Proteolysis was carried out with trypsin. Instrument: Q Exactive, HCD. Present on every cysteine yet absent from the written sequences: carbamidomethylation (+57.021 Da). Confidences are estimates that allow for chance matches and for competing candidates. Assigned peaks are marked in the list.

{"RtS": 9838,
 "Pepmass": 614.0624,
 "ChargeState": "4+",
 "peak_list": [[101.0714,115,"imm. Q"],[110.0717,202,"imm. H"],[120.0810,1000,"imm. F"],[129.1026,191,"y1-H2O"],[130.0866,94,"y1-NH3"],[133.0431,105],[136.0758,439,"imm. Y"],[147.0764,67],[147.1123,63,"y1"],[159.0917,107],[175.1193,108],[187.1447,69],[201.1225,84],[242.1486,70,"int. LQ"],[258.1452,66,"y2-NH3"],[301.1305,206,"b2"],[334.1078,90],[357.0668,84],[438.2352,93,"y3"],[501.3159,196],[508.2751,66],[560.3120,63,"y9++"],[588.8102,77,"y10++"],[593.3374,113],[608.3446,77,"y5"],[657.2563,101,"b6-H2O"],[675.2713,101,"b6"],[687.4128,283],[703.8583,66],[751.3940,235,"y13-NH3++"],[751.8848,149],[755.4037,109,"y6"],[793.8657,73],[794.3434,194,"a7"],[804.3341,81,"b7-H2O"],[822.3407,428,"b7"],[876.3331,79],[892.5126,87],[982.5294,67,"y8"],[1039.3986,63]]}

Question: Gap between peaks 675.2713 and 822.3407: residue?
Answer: Measured gap 147.0694 versus residue mass 147.0684: a match to phenylalanine (F).

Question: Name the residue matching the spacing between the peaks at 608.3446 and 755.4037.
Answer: A difference of 147.0591 is observed; it matches phenylalanine (F), residue mass 147.0684.

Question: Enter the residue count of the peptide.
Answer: 21 residues long.

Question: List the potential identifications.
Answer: YHTDTGFLQTLGHNLFGLYQK
Est. probability: 99%

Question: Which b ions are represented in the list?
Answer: b2, b6 and b7.

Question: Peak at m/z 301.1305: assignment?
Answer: That's b2 at m/z 301.1305, in other words the first 2 residues (YH), charge 1+.